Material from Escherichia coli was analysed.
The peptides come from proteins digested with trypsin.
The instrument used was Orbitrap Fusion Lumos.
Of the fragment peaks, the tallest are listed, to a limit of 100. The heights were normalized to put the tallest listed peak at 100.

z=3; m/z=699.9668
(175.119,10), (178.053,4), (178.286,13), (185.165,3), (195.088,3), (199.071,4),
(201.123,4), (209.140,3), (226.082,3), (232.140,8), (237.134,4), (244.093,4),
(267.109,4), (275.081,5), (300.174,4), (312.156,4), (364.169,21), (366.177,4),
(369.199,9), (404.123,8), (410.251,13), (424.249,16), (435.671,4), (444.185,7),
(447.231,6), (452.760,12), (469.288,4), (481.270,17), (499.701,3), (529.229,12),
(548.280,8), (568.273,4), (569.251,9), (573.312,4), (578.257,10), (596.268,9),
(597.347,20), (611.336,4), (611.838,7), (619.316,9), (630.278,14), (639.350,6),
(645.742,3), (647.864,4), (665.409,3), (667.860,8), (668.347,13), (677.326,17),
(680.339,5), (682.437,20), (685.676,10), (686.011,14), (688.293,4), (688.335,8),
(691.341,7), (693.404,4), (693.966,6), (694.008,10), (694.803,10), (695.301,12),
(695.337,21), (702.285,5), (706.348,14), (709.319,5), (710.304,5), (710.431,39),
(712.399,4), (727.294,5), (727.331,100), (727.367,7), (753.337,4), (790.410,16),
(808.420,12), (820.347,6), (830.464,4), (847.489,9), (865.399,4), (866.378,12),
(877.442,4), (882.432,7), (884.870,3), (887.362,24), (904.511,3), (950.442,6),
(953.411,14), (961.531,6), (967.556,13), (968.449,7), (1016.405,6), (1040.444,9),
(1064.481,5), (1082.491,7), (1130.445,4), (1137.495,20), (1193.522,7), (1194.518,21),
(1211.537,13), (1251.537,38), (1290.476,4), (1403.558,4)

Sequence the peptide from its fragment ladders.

The precursor at m/z 699.9668, charge 3+, has a neutral mass of 2096.879 Da.

Stepping through the y ions from the C-terminus, beginning from water plus a proton (19.018):
y1 175.119: +156.101 = R
y2 232.140: +57.021 = G
y3 369.199: +137.059 = H
y4 529.229: +160.030 = C(+57.02)
y5 630.278: +101.049 = T
y6 727.331: +97.053 = P
y7 887.362: +160.031 = C(+57.02)
y8 1016.405: +129.043 = E
y9 1130.445: +114.040 = N
y10 1290.476: +160.031 = C(+57.02)
y11 1403.558: +113.082 = L/I
Gap between the last y ion and the whole peptide (MH+): 694.33 = a stretch of undetermined residues

We read the b series from the N-terminus, starting from a proton (1.007):
b 596.268: +595.261 = a stretch of undetermined residues
b 695.337: +99.069 = V
b 808.420: +113.083 = L/I
b 968.449: +160.029 = C(+57.02)
b 1082.491: +114.042 = N
b 1211.537: +129.046 = E

Sequence with mass gaps: [595.261 Da]VLC(cam)NEC(cam)PTC(cam)HGR. I and L are not distinguished.

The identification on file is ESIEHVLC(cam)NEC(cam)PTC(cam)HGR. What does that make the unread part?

595.261: ESIEH, 595.260 by calculation
The peptide's calculated mass is 2096.883 Da.

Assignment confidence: very high, 99%
Matched peaks: 727.331 = y6; 887.362 = y7; 1194.518 = b10-NH3; 364.169 = y6^2; 695.337 = b6; 677.326 = b6-H2O; 790.410 = b7-H2O; 630.278 = y5; 1211.537 = b10; 529.229 = y4; 808.420 = b7; 578.257 = b5-H2O; 175.119 = y1; 596.268 = b5; 369.199 = y3; 404.123 = int(C(cam)NE); 232.140 = y2; 444.185 = y7^2; 1082.491 = b9; 968.449 = b8; 1193.522 = b10-H2O; 820.347 = y13^2; 693.966 = precursor-H2O^3; 1016.405 = y8; 950.442 = b8-H2O; 1064.481 = b9-H2O; 710.304 = y6-NH3; 709.319 = y6-H2O; 275.081 = int(C(cam)N); 702.285 = y11^2; 312.156 = b3-H2O; 244.093 = int(NE); 1130.445 = y9; 1403.558 = y11; 568.273 = a5; 435.671 = y7-NH3^2; 267.109 = int(EH); 237.134 = int(HV); 199.071 = b2-H2O; 366.177 = int(EHV); 201.123 = int(SI); 1290.476 = y10; 645.742 = y10^2; 226.082 = int(NE-H2O); 499.701 = y8-H2O^2; 195.088 = int(HG); 209.140 = int(HV-CO); 884.870 = y14^2